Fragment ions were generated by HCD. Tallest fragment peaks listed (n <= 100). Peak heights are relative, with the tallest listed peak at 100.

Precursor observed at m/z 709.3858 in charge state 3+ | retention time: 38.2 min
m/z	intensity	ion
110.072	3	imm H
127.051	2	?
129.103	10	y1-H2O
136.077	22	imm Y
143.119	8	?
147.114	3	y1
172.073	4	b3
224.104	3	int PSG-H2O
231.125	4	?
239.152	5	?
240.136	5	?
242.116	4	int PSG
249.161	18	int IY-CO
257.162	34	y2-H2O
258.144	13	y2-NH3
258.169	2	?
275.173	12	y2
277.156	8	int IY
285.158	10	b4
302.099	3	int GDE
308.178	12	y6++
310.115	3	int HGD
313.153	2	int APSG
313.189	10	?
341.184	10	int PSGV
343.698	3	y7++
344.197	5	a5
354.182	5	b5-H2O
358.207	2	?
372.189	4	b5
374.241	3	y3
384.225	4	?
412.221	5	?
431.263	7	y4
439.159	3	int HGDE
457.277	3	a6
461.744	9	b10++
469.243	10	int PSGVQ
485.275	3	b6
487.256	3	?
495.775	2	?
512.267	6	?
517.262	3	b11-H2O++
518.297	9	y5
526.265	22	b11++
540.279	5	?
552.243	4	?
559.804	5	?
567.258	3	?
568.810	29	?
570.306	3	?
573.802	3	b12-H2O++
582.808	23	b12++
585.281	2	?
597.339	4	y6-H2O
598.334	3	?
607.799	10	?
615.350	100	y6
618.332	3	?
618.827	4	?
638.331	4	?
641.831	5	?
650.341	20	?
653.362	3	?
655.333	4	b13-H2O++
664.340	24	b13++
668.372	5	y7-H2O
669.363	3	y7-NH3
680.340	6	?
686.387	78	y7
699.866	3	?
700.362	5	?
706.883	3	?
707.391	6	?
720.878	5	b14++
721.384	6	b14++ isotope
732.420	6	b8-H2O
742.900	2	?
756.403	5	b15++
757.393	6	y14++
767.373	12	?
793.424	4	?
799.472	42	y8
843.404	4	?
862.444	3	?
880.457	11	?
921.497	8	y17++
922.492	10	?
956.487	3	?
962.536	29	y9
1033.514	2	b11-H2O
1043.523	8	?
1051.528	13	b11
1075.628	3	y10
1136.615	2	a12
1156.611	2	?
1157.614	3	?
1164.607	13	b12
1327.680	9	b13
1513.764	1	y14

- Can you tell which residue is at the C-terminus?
  The residue is lysine (K).

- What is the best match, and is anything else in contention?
  GGGISLKHGDEIYIAPSGVQK, probability 99%

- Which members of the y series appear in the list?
  y1, y2, y3, y4, y5, y6, y7, y8, y9, y10, y14 and y17.